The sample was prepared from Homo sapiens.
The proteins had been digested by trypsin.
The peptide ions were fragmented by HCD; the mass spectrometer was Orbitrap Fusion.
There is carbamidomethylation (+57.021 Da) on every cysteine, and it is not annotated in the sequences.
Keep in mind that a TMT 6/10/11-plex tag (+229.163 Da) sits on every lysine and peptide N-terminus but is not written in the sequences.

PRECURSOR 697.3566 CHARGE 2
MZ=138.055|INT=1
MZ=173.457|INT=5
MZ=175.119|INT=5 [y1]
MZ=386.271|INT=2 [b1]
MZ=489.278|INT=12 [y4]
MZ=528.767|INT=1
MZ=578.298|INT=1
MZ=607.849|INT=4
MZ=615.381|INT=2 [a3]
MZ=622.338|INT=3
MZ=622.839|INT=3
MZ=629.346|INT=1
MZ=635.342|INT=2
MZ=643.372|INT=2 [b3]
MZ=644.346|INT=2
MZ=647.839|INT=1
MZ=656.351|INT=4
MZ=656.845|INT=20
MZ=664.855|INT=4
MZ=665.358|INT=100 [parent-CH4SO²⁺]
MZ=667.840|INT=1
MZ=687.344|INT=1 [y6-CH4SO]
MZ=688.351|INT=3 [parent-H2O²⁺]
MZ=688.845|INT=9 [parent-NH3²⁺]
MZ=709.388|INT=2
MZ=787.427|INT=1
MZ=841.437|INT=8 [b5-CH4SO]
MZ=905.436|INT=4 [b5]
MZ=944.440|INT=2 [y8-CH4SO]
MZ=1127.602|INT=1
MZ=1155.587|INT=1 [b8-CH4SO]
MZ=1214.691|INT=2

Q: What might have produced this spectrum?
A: RQEM(ox)DSQVR (secure, 98%)